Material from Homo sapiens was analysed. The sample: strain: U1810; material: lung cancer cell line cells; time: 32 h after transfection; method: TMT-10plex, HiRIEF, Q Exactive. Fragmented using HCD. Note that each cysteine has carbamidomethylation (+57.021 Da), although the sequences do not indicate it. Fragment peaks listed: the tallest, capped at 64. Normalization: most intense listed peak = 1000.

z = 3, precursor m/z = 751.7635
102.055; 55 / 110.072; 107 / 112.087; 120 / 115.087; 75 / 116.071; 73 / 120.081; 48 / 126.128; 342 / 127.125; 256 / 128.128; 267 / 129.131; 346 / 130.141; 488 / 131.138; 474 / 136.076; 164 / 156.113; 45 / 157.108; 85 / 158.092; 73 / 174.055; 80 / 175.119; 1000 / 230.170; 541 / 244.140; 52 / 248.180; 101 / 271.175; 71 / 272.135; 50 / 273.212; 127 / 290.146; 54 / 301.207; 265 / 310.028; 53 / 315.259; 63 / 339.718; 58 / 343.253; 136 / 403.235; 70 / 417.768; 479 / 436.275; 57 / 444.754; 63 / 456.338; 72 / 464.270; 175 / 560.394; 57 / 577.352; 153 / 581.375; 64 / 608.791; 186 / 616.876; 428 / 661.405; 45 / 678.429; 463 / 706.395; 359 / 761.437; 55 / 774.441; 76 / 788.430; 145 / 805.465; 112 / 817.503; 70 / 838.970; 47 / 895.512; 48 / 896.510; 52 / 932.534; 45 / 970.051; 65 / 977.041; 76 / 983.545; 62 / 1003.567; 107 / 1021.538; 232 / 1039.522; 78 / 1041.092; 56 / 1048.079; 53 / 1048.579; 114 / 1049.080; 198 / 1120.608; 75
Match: TKAYLEVTDVIADRPPPVIR [0.90]
Modified residues: none; Formula: C102H169N27O30; Calculated mass: 2252.2529 Da; Precursor error: +7.0 ppm; Bonds covered: 10 of 19; Protein: Roundabout homolog 1 (ROBO1, Q9Y6N7); Residues: 439-458; Species: Homo sapiens; Observed mass: 2252.269 Da
Peak assignments: 102.055 [imm E], 112.087 [imm R-NH3], 136.076 [imm Y], 157.108 [y1-H2O+], 158.092 [y1-NH3+], 175.119 [y1+], 271.175 [y2-NH3+], 339.718 [y6++], 417.768 [y7++], 581.375 [y5+], 616.876 [y11++], 661.405 [y6-NH3+], 678.429 [y6+], 774.441 [y14++], 788.430 [b14++], 817.503 [y7-NH3+], 838.970 [y15++], 895.512 [y16++], 932.534 [y8-NH3+], 977.041 [y17++], 983.545 [b18++], 1003.567 [y9-NH3+]